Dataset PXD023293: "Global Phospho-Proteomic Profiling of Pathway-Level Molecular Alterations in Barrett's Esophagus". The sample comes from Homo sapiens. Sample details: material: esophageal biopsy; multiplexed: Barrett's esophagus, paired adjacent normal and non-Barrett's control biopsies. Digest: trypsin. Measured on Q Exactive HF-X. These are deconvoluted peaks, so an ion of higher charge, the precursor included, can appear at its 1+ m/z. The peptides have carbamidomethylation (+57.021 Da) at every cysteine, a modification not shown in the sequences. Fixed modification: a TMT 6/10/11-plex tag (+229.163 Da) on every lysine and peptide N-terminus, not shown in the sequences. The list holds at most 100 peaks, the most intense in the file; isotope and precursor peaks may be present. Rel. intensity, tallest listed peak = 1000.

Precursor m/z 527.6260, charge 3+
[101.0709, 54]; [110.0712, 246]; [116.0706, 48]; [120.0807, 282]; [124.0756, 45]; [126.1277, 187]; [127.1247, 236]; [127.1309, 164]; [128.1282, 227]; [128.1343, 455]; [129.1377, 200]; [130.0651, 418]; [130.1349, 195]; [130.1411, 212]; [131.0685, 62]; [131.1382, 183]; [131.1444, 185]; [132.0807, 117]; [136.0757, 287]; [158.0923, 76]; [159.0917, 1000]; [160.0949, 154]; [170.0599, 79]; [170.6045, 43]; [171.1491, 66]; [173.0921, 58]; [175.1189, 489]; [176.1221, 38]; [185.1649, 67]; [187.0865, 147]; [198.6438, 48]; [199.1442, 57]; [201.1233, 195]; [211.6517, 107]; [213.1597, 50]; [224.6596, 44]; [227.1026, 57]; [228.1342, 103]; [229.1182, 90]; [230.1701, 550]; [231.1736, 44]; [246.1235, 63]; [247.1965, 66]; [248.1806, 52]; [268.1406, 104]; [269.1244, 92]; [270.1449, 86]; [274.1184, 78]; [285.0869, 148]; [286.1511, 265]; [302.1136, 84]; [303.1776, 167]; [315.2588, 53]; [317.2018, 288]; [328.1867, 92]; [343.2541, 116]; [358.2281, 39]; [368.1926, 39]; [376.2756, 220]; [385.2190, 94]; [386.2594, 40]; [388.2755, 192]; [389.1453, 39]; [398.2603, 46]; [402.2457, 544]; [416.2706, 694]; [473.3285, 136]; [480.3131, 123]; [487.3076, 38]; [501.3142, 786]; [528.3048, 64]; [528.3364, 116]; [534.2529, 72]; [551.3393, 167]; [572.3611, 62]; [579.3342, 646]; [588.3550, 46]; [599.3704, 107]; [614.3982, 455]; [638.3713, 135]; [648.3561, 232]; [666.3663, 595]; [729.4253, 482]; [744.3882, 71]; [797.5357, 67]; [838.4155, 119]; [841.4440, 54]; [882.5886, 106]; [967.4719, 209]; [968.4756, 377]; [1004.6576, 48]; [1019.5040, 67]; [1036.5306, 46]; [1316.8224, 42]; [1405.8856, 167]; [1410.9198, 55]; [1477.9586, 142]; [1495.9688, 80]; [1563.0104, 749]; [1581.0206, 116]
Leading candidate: SVYSWDIVVQR
Chance of being right: 99%
Modified residues: only the fixed ones
Mass error: +0.0 ppm
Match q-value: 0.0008
Species: Homo sapiens
Stretches of unproven order: none
Fragment assignments:
mz,ion
175.1189,y1
303.1776,y2
402.2457,y3
501.3142,y4
614.3982,y5
729.4253,y6
317.2018,b1
416.2706,b2
579.3342,b3
666.3663,b4
967.4719,b6
158.0923,y1-NH3
286.1511,y2-NH3
385.2190,y3-NH3
398.2603,b2-H2O
648.3561,b4-H2O
388.2755,a2
551.3393,a3
638.3713,a4
171.1491,int(VV-CO)
185.1649,int(IV-CO)
199.1442,int(VV)
201.1233,int(DI-CO)
213.1597,int(IV)
228.1342,int(VQ)
229.1182,int(DI)
246.1235,int(SW-CO)
274.1184,int(SW)
302.1136,int(WD)
328.1867,int(DIV)
389.1453,int(SWD)
101.0709,imm Q
136.0757,imm Y
159.0917,imm W
230.1701,tag ion
126.1277,reporter
127.1247,reporter
127.1309,reporter
128.1282,reporter
128.1343,reporter
129.1377,reporter
130.1349,reporter
130.1411,reporter
131.1382,reporter
131.1444,reporter
160.0949,imm W iso1
176.1221,y1 iso1
231.1736,tag ion iso1